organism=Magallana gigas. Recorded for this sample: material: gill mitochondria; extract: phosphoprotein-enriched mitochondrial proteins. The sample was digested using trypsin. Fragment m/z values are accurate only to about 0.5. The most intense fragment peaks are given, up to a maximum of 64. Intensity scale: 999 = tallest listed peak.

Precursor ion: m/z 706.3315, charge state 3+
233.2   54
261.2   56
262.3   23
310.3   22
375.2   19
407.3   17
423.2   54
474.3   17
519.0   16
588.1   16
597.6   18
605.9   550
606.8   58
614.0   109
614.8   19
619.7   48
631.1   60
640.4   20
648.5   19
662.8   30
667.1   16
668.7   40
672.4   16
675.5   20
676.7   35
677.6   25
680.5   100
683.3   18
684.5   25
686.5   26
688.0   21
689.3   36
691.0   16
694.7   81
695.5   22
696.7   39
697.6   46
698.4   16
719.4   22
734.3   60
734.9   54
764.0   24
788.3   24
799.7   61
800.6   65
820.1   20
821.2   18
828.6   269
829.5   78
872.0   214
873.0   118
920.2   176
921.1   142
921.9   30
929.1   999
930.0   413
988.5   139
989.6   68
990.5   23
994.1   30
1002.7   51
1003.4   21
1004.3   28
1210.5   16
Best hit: LFNSGMDC(+57.02)GVTSMTINNKK
Probability: 90%
Close rivals: nothing close
Modified residues: carbamidomethylation on C8; Elemental formula: C87H145N25O30S3; Theoretical neutral mass: 2115.9751 Da; Bond coverage: 5 of 18; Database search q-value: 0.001; Organism: Magallana gigas; Observed mass: 2115.973 Da
Interpreted peaks: a2 = 233.2, b2 = 261.2, y17-H2O^3+ or y17-NH3^3+ = 614.0, y13^2+ = 734.3, y15^2+ = 828.6, y16^2+ = 872.0, y17-H2O^2+ = 920.2, y17^2+ = 929.1, y18^2+ = 1002.7